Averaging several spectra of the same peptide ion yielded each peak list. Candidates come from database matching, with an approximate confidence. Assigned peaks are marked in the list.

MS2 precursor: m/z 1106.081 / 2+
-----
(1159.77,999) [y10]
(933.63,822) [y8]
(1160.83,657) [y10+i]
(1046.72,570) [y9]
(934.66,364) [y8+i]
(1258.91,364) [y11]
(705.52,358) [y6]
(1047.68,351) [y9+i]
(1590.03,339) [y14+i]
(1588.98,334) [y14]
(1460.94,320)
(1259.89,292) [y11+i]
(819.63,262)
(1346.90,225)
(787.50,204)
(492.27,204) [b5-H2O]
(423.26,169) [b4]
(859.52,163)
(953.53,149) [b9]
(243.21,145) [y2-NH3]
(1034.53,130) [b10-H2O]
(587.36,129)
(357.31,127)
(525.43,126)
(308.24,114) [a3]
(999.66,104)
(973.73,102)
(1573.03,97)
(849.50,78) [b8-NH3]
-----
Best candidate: DGYSSLENSVLIDLFANLLK
Confidence: probable
PTMs: none | Residues the ladder does not order: D1-S4, S5-L6, E7-S9, D13-L14, F15-K20

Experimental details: The sample was sourced from Zea mays. Fragmentation was done with HCD. Expect fragment mass errors of up to 0.5 m/z.